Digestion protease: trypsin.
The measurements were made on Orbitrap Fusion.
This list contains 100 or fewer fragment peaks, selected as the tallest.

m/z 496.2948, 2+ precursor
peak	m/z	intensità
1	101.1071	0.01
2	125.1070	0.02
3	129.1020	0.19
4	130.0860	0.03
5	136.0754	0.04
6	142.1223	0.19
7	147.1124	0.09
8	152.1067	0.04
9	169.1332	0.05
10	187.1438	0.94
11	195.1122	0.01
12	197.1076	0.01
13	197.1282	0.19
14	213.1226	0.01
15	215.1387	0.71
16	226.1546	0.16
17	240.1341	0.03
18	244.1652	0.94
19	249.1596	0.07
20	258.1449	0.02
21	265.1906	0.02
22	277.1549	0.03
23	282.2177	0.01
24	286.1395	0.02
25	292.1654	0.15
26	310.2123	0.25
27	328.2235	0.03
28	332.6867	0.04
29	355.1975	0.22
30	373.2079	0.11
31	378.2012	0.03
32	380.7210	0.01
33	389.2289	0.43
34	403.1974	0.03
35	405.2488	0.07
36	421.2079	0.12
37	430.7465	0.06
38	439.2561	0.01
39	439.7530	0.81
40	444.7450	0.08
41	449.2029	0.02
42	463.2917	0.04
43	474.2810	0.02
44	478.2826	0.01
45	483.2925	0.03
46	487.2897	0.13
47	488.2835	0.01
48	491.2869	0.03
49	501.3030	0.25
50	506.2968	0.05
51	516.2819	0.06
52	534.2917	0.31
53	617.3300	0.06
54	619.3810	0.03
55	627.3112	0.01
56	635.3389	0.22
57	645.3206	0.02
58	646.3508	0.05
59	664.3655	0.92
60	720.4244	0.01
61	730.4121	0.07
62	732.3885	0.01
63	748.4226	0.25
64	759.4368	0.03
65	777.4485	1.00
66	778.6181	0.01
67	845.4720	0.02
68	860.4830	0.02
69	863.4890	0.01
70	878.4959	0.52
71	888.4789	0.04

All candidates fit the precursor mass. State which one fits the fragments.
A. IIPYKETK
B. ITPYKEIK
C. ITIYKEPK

Option C: ITIYKEPK.

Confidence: 99%
Interpreted peaks: 101.1071 imm(K), 129.1020 y1-H2O, 130.0860 y1-NH3, 136.0754 imm(Y), 147.1124 y1, 187.1438 a2, 197.1282 b2-H2O, 215.1387 b2, 226.1546 y2-H2O, 240.1341 int. KE-H2O, 244.1652 y2, 249.1596 int. IY-CO, 258.1449 int. KE, 277.1549 int. IY, 292.1654 int. YK, 310.2123 b3-H2O, 328.2235 b3, 332.6867 y5++, 355.1975 y3-H2O, 373.2079 y3, 378.2012 int. TIY, 389.2289 y6++, 403.1974 int. YKE-H2O, 405.2488 int. IYK, 421.2079 int. YKE, 430.7465 y7-H2O++, 439.7530 y7++, 463.2917 a4, 483.2925 y4-H2O, 487.2897 parent-H2O++, 491.2869 b4, 501.3030 y4, 506.2968 int. TIYK, 534.2917 int. IYKE, 619.3810 b5, 646.3508 y5-H2O, 664.3655 y5, 720.4244 a6, 730.4121 b6-H2O, 748.4226 b6, 759.4368 y6-H2O, 777.4485 y6, 845.4720 b7, 860.4830 y7-H2O, 878.4959 y7